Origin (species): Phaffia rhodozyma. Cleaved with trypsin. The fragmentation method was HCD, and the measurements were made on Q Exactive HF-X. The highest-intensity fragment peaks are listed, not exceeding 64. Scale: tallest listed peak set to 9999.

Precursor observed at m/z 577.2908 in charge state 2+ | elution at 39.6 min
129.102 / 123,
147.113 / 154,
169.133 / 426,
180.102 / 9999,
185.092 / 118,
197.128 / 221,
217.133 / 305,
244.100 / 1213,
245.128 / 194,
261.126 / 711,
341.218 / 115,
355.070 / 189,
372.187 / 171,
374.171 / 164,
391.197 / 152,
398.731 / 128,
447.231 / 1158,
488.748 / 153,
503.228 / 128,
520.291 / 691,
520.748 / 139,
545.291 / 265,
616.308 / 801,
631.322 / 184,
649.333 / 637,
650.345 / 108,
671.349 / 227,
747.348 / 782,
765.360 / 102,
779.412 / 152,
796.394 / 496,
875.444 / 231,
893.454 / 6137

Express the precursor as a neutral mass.
1152.567 Da, found by subtracting 1.00728 from the m/z and multiplying the difference by 2.

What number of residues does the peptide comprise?
Residue count: 8.

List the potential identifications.
LM(ox)PFEK(gg)MK (secure, 99%)

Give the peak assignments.
y6 893.454, y6(2+) 447.231, internal-PFEK(gg) 616.308, internal-PFEK(gg)M 747.348, b2 261.126, y3 520.291, y4 649.333, y5 796.394, precursor-64(2+) 545.291, y6-18 875.444, b2-64 197.128, y4-18 631.322, internal-PFE 374.171, y1 147.113, y7-64(2+) 488.748, y7(2+) 520.748, internal-EK(gg)M 503.228, y1-18 129.102

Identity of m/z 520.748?
The peak at m/z 520.748 is y7(2+): the last 7 residues (MPFEKMK), charge 2+.

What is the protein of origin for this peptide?
Thioredoxin binding protein TBP-2/VDUP1 (A0A0F7SEU7), residues 361 to 368.

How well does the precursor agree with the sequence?
The calculated value is m/z 577.2908, and the resulting error is -0.1 ppm.